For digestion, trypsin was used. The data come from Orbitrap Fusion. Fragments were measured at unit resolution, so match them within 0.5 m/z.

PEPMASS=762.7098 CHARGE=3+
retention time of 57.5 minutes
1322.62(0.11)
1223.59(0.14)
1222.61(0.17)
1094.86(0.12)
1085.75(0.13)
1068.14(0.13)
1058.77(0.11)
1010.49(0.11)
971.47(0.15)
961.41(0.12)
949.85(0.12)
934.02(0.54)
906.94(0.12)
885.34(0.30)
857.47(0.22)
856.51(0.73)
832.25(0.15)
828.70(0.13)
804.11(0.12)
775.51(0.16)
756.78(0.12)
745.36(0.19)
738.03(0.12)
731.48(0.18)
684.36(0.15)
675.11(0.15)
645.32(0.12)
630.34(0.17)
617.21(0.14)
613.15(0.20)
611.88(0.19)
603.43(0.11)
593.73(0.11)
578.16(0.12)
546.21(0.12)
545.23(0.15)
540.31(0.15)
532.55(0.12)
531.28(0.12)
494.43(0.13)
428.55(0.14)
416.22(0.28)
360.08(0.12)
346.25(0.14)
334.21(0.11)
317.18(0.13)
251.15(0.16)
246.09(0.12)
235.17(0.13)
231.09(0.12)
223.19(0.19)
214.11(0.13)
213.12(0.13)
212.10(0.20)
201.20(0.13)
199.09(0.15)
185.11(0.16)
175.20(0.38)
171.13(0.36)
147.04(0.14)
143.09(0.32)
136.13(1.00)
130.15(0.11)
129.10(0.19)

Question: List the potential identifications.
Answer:
1. VAYSPNLGYVHNDPEVDAAVR: very high, 99%

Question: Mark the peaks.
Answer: imm(Y) = 136.13; a(2) = 143.09; b(2) = 171.13; y(1) = 175.20; b(3) = 334.21; y(4) = 416.22; y(5) = 531.28; y(11)++ = 611.88; y(6) = 630.34; b(7) = 745.36; parent-H2O+++ = 756.78; y(8) = 856.51; y(8) iso1 = 857.47; y(9) = 971.47; y(19)++ = 1058.77; y(11) = 1222.61; y(11) iso1 = 1223.59

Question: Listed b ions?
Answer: b2, b3 and b7.

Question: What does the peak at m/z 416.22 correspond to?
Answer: m/z: 416.22 | Ion: y(4) | Description: the last 4 residues (AAVR), charge 1+